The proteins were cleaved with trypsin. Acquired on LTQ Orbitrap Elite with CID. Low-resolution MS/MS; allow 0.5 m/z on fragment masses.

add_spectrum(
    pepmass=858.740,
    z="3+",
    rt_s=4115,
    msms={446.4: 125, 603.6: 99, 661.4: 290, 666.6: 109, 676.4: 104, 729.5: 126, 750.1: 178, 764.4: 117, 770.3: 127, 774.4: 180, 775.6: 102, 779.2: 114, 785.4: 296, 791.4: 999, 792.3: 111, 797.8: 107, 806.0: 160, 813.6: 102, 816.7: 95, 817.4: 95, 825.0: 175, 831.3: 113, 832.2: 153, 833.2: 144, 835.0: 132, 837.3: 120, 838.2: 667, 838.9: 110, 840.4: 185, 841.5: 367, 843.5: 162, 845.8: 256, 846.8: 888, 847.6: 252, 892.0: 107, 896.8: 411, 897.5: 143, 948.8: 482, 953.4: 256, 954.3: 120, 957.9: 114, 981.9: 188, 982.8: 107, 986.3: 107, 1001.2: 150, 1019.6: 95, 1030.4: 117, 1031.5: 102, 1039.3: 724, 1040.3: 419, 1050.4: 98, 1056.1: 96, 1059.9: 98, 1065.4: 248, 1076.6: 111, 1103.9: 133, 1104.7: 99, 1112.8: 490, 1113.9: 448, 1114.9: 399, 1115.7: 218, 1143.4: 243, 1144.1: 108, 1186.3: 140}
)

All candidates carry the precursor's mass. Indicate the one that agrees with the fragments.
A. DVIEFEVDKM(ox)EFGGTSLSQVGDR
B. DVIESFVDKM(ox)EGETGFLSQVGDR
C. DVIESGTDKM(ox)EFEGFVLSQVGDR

Final answer: A, DVIEFEVDKM(ox)EFGGTSLSQVGDR.

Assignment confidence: 99%
Ion assignments: 446.4 y4 | 661.4 y6 | 676.4 b11 2+ | 774.4 y7 | 775.6 y7 isotope | 1001.2 b18 2+ | 1019.6 y10 | 1076.6 y11